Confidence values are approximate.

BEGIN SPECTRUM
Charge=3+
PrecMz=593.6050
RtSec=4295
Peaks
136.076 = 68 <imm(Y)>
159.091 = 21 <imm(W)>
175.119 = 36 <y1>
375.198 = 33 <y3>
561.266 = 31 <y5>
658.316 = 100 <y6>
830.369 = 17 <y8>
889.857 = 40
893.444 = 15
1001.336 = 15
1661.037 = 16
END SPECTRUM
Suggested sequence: WAGVSGYVEGDPADAER
Estimated probability: 90%
PTMs: none
Monoisotopic mass: 1777.7907 Da
Precursor error: +1.4 ppm
Matched intensity: 78%
Bond coverage: 5 of 16
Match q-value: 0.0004

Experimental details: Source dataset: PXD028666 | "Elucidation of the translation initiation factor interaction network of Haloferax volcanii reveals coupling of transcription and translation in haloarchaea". Species: Haloferax volcanii. Sample details: material: cytoplasmic extract, nickel affinity eluate; extract: His6-tag co-affinity isolation, tryptic digest. Digested with trypsin. The instrument in this experiment was LTQ Orbitrap Velos; ions were fragmented by HCD.